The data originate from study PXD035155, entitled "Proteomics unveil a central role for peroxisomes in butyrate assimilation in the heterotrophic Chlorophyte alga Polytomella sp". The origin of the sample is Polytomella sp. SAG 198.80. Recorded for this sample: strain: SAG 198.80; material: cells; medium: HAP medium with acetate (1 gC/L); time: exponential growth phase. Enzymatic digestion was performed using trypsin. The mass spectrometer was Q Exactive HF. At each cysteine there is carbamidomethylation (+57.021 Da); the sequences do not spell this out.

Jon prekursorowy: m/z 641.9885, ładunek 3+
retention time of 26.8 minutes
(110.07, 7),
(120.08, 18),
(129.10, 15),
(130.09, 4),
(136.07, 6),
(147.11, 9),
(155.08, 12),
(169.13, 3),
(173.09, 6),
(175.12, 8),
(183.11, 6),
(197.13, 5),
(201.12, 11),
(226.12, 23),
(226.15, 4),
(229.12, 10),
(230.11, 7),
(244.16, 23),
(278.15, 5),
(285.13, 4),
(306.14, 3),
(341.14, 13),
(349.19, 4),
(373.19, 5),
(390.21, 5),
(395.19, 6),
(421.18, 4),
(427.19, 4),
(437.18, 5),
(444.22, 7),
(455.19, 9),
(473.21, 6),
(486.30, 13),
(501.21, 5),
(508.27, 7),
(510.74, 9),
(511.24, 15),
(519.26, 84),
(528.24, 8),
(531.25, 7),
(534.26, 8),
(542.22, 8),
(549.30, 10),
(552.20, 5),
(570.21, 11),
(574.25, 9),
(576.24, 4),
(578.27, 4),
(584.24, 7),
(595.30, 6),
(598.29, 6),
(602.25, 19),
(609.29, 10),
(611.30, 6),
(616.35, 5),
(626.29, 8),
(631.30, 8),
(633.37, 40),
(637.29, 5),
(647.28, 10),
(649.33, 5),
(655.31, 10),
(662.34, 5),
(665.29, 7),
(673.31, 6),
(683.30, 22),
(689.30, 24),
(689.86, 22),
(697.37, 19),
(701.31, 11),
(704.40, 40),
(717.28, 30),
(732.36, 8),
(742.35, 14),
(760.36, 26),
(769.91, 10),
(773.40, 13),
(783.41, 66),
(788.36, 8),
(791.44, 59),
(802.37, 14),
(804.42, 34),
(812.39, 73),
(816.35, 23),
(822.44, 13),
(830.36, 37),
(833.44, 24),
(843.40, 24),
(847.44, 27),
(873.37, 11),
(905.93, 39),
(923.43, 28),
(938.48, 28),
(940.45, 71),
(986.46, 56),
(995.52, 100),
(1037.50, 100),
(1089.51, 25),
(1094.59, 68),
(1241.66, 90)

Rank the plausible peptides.
LDETSHFVGFSAFNKPK (confident)

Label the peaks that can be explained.
110.07 (immonium H); 120.08 (immonium F); 129.10 (y1-H2O); 130.09 (y1-NH3); 147.11 (y1); 201.12 (a2); 226.15 (y2-H2O); 229.12 (b2); 244.16 (y2); 306.14 (int. FSA); 390.21 (int. FNK); 455.19 (int. ETSH); 473.21 (int. TSHF); 486.30 (y4); 528.24 (b5-H2O); 616.35 (y5-NH3); 633.37 (y5); 637.29 (b12-H2O++); 665.29 (b6-H2O); 683.30 (b6); 689.86 (y12++); 704.40 (y6); 791.44 (y7); 802.37 (a7); 830.36 (b7); 905.93 (y16++); 986.46 (b9); 995.52 (y9); 1094.59 (y10); 1241.66 (y11)

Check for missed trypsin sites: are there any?
No missed sites.